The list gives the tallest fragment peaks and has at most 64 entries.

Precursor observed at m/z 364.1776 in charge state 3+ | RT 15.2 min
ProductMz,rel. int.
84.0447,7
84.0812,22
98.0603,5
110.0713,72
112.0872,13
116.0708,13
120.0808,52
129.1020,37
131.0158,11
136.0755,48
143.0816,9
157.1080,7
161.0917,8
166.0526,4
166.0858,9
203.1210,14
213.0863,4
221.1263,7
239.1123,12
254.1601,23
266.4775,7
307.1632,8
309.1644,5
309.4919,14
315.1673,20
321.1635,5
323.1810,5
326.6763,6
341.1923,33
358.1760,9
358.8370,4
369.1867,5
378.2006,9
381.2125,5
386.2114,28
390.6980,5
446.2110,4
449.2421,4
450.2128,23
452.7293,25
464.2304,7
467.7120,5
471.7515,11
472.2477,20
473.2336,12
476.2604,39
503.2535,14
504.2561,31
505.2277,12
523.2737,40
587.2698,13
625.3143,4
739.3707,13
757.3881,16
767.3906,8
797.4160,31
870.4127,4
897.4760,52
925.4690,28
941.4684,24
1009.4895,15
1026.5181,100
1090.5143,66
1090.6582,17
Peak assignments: {"166.0526": "y1 +M[Oxidation]", "450.2128": "y3 +RQ", "587.2698": "y4 +H", "467.7120": "y7²⁺ +PSY", "254.1601": "b2 +RP", "341.1923": "b3 +S", "504.2561": "b4 +Y", "321.1635": "b5²⁺ +H", "797.4160": "b6 +R", "925.4690": "b7 +Q", "386.2114": "y3-CH4SO", "523.2737": "y4-CH4SO", "323.1810": "b3-H2O", "390.6980": "b6-NH3²⁺", "476.2604": "a4", "897.4760": "a7", "358.1760": "parent-H2O³⁺", "1090.5143": "parent", "84.0447": "imm Q-NH3", "110.0713": "imm H", "112.0872": "imm R-NH3", "136.0755": "imm Y"}
Top candidate: RPSYHRQM[Oxidation]
Estimated probability: 99%
Other candidates: n/a
Modified residues: oxidation on M8
Chemical formula: C45H71N17O13S
Monoisotopic mass: 1089.5138 Da
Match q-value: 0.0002
Organism: Homo sapiens
Stretches of unproven order: none

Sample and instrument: The sample was sourced from Homo sapiens. The sample: extract: MHC class I immunoprecipitated peptides. Digestion: none; peptides measured without protease treatment. The instrument was orbitrap.